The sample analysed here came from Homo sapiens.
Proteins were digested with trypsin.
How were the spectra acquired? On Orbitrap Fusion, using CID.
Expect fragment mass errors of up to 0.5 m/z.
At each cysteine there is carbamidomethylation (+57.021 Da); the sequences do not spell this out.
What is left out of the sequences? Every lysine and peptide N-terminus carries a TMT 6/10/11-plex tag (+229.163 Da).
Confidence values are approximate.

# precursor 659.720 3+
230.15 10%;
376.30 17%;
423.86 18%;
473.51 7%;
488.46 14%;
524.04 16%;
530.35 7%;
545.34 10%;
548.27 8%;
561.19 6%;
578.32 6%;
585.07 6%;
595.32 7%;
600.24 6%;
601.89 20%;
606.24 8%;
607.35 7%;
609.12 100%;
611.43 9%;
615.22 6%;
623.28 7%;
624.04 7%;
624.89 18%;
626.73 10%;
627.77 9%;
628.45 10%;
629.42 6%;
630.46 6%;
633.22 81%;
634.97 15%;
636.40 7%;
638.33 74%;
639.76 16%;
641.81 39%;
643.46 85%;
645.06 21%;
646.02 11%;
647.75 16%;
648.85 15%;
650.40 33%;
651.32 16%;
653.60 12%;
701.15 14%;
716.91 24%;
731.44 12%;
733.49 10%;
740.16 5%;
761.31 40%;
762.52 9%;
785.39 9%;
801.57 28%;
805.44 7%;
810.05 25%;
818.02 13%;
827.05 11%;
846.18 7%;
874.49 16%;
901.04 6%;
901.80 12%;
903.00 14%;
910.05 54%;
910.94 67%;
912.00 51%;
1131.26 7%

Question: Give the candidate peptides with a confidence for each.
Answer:
- EGETDGIAELKK - almost certain

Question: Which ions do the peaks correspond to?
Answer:
y1	376.30
y3 2+	423.86
y4 2+	488.46
y5 2+	524.04
b3	545.34
y7 2+	609.12
b4-H2O	628.45
y9 2+	716.91
y2	733.49
b5	761.31
y11 2+	810.05